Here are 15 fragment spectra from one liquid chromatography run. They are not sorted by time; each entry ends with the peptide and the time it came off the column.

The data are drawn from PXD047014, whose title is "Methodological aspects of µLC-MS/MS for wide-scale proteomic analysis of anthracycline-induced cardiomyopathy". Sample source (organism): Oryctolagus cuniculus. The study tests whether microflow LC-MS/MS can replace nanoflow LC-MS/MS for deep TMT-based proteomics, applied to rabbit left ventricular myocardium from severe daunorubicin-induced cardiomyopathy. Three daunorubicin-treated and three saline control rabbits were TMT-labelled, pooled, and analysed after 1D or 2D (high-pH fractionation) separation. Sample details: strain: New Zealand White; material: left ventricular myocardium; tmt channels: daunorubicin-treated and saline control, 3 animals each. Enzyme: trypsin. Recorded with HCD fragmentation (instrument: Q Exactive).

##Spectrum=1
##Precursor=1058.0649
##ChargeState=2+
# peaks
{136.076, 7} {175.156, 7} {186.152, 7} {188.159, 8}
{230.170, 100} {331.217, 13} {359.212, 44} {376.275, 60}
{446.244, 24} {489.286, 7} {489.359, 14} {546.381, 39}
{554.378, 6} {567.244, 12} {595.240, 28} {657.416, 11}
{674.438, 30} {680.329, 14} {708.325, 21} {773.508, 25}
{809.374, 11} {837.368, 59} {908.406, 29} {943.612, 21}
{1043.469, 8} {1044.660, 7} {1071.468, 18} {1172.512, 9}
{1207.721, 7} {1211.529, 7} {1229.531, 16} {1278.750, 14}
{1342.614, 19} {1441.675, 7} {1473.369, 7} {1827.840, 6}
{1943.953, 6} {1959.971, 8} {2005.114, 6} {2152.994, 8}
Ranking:
#1 (+229.16)-ESC(+45.99)LEAYTGIVQGLK(+229.16) (prob. 0.99)
Explained peaks:
y1	376.28
y2	489.36
y3	546.38
y4	674.44
y5	773.51
y7	943.61
y8	1044.66
y9	1207.72
y10	1278.75
b1	359.21
b2	446.24
b3	595.24
b4	708.33
b5	837.37
b6	908.41
b7	1071.47
b8	1172.51
b9	1229.53
b10	1342.61
b11	1441.68
y4-17	657.42
b9-18	1211.53
a1	331.22
a3	567.24
a4	680.33
a5	809.37
a7	1043.47
imm. Y	136.08
tag ion	230.17
RT: 84.2 min

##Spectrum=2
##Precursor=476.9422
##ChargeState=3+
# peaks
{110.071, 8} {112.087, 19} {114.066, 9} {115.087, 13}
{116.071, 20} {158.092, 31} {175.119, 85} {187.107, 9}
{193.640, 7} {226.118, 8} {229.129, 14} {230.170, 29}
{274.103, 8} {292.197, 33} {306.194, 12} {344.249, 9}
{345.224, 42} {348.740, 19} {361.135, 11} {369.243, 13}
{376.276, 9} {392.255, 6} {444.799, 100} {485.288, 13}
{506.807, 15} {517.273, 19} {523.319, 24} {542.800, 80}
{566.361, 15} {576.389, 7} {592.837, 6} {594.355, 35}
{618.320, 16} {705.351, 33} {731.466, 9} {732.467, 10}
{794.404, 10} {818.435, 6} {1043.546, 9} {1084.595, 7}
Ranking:
#1 (+229.16)-RPGAISTGDVAR (prob. 0.99)
Explained peaks:
y1	175.12
y3	345.22
y5	517.27
y6	618.32
y7	705.35
y8	818.44
y11	1043.55
b1^2	193.64
b4^2	306.19
b8^2	485.29
b9	1084.60
b9^2	542.80
y1-17	158.09
y2-17	229.13
b3-17	523.32
b4-17	594.36
int PGA	226.12
int TGD	274.10
int STGD	361.14
imm. R-17	112.09
tag ion	230.17
RT: 30.9 min

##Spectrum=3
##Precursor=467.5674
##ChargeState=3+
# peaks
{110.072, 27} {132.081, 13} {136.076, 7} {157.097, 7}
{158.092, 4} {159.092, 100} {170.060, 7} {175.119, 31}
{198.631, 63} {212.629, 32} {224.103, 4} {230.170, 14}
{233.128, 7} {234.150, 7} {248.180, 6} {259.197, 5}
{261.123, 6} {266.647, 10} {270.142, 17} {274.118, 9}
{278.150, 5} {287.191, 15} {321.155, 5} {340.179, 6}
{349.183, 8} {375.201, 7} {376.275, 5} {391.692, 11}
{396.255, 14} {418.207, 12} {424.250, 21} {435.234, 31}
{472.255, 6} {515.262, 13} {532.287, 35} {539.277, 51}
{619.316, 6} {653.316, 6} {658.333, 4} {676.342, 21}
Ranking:
#1 (+229.16)-GHDWGSPPYR (prob. 0.99)
Explained peaks:
y1	175.12
y3	435.23
y4	532.29
y4^2	266.65
y5	619.32
y6	676.34
b1	287.19
b2	424.25
b2^2	212.63
b3	539.28
b3^2	270.14
b5^2	391.69
y1-17	158.09
y2-17	321.16
y3-17	418.21
y4-17	515.26
y6-18	658.33
a1	259.20
a2	396.26
int PY-28	233.13
int PY	261.12
imm. H	110.07
imm. Y	136.08
imm. W	159.09
tag ion	230.17
RT: 35.4 min

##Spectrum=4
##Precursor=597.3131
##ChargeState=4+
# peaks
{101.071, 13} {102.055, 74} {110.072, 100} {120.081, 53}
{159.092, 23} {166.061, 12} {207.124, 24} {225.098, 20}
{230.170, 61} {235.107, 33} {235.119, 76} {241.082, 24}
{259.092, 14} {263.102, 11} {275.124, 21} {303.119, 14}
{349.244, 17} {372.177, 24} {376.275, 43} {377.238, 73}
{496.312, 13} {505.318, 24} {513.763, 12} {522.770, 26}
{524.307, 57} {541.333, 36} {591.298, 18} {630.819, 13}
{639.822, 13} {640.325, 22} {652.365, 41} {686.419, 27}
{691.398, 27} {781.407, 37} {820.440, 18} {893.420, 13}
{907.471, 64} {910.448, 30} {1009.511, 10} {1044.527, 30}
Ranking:
#1 (+229.16)-FFQEEVVPHHSEWEK(+229.16) (prob. 0.99)
Explained peaks:
y1	376.28
y2	505.32
y3	691.40
y4	820.44
y5	907.47
y6	1044.53
y6^2	522.77
y7^2	591.30
y8^2	639.82
b1	377.24
b2	524.31
b3	652.37
b4	781.41
b5	910.45
b6	1009.51
y6-18^2	513.76
y8-18^2	630.82
b5-17	893.42
a1	349.24
a2	496.31
int PH-28	207.12
int HS	225.10
int PH	235.12
int EE-18	241.08
int EE	259.09
int HH	275.12
int PHH	372.18
imm. Q	101.07
imm. E	102.06
imm. H	110.07
imm. F	120.08
imm. W	159.09
tag ion	230.17
RT: 62.0 min

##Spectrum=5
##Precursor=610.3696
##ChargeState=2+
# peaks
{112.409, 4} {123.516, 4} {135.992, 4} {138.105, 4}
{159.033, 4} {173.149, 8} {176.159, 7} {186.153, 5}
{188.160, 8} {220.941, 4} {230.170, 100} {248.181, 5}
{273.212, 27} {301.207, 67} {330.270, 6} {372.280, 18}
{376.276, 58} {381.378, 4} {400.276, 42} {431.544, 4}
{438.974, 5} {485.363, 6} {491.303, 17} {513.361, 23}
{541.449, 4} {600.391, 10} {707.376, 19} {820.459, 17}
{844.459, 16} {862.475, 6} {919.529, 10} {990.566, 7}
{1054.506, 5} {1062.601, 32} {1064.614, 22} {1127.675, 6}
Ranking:
#1 (+229.16)-AVLSEDK(+229.16) (prob. 0.98)
Explained peaks:
y1	376.28
y2	491.30
y4	707.38
y5	820.46
y6	919.53
b1	301.21
b2	400.28
b3	513.36
b4	600.39
b6	844.46
a1	273.21
a2	372.28
a3	485.36
tag ion	230.17
RT: 43.2 min

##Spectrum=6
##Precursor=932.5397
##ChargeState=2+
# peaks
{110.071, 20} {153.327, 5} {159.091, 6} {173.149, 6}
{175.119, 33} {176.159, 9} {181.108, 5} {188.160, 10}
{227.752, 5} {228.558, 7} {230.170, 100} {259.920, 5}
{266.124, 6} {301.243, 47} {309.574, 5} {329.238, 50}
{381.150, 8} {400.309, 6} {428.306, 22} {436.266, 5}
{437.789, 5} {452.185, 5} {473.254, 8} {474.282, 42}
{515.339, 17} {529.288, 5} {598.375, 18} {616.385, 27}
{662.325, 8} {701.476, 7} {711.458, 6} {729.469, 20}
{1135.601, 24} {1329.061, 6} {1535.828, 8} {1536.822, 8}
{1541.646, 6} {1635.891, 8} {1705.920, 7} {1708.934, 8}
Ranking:
#1 (+229.16)-VVSTLPIAHQDWLR (prob. 0.99)
Explained peaks:
y1	175.12
y3	474.28
y9	1135.60
y13	1535.83
b1	329.24
b2	428.31
b3	515.34
b4	616.39
b5	729.47
b4-18	598.38
b5-18	711.46
a1	301.24
a2	400.31
a5	701.48
int HQ	266.12
int HQD	381.15
int AHQD	452.19
int PIAHQD	662.33
imm. H	110.07
imm. W	159.09
tag ion	230.17
y13+i	1536.82
RT: 73.9 min

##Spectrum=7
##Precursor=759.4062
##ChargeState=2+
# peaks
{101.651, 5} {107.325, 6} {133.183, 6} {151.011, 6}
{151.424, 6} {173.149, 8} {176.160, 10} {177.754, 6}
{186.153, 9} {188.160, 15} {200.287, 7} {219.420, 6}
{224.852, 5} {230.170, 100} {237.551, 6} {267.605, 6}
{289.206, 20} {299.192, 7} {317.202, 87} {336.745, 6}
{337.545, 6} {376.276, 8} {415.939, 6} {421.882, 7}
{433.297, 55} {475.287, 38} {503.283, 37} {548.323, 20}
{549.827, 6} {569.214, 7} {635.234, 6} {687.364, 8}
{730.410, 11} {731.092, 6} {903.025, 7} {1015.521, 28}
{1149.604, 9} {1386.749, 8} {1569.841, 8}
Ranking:
#1 (+229.16)-SWPSAPDDGK(+229.16) (prob. 0.99)
Explained peaks:
y1	376.28
y2	433.30
y3	548.32
y8	1015.52
b1	317.20
b2	503.28
b4	687.36
a1	289.21
a2	475.29
tag ion	230.17
RT: 48.2 min

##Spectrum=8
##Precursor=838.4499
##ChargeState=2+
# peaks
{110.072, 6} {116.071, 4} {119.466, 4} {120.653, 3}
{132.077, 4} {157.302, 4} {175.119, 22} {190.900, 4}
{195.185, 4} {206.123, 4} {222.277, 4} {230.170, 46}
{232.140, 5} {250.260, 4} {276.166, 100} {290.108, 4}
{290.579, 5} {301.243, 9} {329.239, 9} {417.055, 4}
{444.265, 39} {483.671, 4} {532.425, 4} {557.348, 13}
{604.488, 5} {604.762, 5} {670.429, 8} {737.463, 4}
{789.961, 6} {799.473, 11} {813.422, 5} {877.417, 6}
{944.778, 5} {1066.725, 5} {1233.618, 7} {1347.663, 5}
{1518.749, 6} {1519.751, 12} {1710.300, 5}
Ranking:
#1 (+229.16)-VDILENQLMDTR (prob. 0.99)
Explained peaks:
y1	175.12
y2	276.17
y7	877.42
y11	1347.66
b1	329.24
b2	444.27
b3	557.35
b4	670.43
b5	799.47
a1	301.24
tag ion	230.17
RT: 73.2 min

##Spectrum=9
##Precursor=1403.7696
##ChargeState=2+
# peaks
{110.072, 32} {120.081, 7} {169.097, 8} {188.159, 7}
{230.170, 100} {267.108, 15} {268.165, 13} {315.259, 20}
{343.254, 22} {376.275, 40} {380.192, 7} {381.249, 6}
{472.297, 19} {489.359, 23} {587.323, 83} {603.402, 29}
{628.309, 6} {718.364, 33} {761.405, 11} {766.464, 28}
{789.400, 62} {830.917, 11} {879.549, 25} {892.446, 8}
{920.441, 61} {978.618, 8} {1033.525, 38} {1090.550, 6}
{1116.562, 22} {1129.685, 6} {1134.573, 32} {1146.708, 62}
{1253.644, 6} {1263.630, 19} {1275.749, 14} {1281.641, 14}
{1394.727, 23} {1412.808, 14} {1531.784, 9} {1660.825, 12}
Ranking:
#1 (+229.16)-IEDMAMLTFLHEPAVLYNLK(+229.16) (prob. 0.99)
Explained peaks:
y1	376.28
y2	489.36
y3	603.40
y4	766.46
y5	879.55
y6	978.62
y8	1146.71
y9	1275.75
y10	1412.81
b1	343.25
b2	472.30
b3	587.32
b4	718.36
b5	789.40
b6	920.44
b7	1033.53
b8	1134.57
b9	1281.64
b10	1394.73
b11	1531.78
b12	1660.83
b12^2	830.92
y8-17	1129.69
b8-18	1116.56
b9-18	1263.63
a1	315.26
a5	761.41
a6	892.45
a9	1253.64
int PA	169.10
int HE	267.11
int PAV	268.17
int LHE	380.19
int PAVL	381.25
imm. H	110.07
imm. F	120.08
tag ion	230.17
RT: 88.1 min

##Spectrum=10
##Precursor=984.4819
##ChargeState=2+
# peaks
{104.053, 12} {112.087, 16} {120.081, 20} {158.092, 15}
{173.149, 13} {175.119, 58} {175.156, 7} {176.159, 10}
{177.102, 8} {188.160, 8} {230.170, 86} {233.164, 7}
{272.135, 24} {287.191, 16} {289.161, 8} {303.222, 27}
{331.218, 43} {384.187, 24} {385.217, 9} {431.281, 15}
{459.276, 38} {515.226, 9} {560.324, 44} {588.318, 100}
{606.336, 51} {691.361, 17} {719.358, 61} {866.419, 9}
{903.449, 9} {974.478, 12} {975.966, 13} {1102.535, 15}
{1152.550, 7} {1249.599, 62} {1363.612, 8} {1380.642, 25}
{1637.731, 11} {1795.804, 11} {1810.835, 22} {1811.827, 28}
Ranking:
#1 (+229.16)-TQEMPSAQMEGFLNR (prob. 0.99)
Explained peaks:
y1	175.12
y2	289.16
y5	606.34
y7	866.42
y10	1152.55
y11	1249.60
y12	1380.64
y14	1637.73
b1	331.22
b2	459.28
b3	588.32
b4	719.36
b6	903.45
b7	974.48
b8	1102.54
y1-17	158.09
y2-17	272.14
y3-17	385.22
y12-17	1363.61
a1	303.22
a2	431.28
a3	560.32
a4	691.36
precursor-17^2	975.97
int PSAQ	384.19
int PSAQM	515.23
imm. M	104.05
imm. R-17	112.09
imm. F	120.08
tag ion	230.17
RT: 63.5 min

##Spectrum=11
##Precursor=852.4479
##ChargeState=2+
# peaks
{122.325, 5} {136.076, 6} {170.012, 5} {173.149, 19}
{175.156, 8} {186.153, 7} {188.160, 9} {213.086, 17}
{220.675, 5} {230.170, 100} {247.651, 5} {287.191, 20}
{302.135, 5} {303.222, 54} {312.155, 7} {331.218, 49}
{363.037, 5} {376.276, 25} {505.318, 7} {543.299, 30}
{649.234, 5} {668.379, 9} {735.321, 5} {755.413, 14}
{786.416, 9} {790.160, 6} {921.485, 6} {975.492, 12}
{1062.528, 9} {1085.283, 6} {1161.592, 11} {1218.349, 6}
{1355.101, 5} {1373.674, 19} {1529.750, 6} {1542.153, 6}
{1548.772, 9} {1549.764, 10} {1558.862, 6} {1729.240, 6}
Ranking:
#1 (+229.16)-TPDVSGYSYEK(+229.16) (prob. 0.99)
Explained peaks:
y1	376.28
y2	505.32
y3	668.38
y4	755.41
y6	975.49
y7	1062.53
y8	1161.59
y10	1373.67
b1	331.22
b3	543.30
b6	786.42
a1	303.22
int PD	213.09
int DVS	302.14
int PDV	312.16
imm. Y	136.08
tag ion	230.17
RT: 48.5 min

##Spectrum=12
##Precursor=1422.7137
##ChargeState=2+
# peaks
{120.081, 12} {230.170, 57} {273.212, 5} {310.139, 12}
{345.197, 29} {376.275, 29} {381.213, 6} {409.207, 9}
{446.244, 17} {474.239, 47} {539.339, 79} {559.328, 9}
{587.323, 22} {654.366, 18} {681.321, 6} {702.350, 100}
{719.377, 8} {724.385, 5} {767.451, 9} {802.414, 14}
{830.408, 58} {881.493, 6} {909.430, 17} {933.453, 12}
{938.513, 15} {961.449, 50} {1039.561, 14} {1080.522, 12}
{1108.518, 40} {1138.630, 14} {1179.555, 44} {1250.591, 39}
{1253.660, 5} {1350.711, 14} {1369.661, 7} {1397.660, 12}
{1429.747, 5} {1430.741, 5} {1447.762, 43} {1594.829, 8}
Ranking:
#1 (+229.16)-DEIDQMFAAFPPDVTGNLDYK(+229.16) (prob. 0.99)
Explained peaks:
y1	376.28
y2	539.34
y3	654.37
y4	767.45
y5	881.49
y6	938.51
y7	1039.56
y8	1138.63
y9	1253.66
y10	1350.71
y11	1447.76
y11^2	724.39
y12	1594.83
b1	345.20
b2	474.24
b3	587.32
b4	702.35
b5	830.41
b6	961.45
b7	1108.52
b8	1179.56
b9	1250.59
b10	1397.66
y11-18	1429.75
y11-17	1430.74
a2	446.24
a3	559.33
a5	802.41
a6	933.45
a7	1080.52
a10	1369.66
int PPD	310.14
int PPDV	409.21
imm. F	120.08
tag ion	230.17
RT: 84.8 min

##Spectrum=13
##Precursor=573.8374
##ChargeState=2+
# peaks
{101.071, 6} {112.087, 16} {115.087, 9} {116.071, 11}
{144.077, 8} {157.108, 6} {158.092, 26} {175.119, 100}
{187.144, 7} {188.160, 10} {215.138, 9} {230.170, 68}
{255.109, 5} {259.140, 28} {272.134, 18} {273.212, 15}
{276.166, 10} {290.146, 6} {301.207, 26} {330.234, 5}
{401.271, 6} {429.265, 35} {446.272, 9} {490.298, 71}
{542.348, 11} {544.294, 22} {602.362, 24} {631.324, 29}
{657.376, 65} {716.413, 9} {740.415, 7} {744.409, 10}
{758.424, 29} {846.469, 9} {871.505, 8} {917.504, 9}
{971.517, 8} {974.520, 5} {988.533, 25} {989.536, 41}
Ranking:
#1 (+229.16)-AQIDTLTR (prob. 0.99)
Explained peaks:
y1	175.12
y2	276.17
y4	490.30
y7	846.47
b1	301.21
b2	429.27
b3	542.35
b4	657.38
b5	758.42
b6	871.51
y1-18	157.11
y1-17	158.09
y2-17	259.14
b5-18	740.42
a1	273.21
a2	401.27
int TL-28	187.14
int TL	215.14
imm. Q	101.07
imm. R-17	112.09
tag ion	230.17
RT: 41.5 min

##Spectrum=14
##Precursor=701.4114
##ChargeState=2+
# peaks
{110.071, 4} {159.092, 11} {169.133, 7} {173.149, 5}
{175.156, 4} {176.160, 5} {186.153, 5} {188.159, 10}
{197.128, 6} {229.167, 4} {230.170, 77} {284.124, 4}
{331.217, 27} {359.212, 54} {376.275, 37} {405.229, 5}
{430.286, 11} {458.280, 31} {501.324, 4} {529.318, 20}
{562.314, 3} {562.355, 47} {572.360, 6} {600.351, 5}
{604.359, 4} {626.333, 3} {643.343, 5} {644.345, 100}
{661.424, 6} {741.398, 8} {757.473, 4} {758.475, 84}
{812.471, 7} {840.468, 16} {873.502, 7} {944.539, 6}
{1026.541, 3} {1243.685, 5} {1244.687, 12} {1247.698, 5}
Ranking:
#1 (+229.16)-EVADPVWK(+229.16) (prob. 0.99)
Explained peaks:
y1	376.28
y2	562.36
y3	661.42
y4	758.48
y5	873.50
y6	944.54
b1	359.21
b2	458.28
b3	529.32
b4	644.35
b5	741.40
b6	840.47
b7	1026.54
b4-18	626.33
a1	331.22
a2	430.29
a3	501.32
a6	812.47
int PV-28	169.13
int PV	197.13
int ADP	284.12
imm. W	159.09
tag ion	230.17
RT: 58.3 min

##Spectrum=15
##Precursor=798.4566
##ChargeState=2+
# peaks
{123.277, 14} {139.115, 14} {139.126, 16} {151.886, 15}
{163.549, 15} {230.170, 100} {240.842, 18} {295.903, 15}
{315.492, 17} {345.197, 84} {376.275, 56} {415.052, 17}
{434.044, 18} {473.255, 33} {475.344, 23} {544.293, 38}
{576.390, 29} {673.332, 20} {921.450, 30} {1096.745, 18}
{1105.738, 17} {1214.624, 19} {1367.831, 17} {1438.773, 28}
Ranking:
#1 (+229.16)-DQAEFTVTVK(+229.16) (prob. 0.99)
Explained peaks:
y1	376.28
y2	475.34
y3	576.39
b1	345.20
b2	473.26
b3	544.29
b4	673.33
b6	921.45
tag ion	230.17
RT: 57.3 min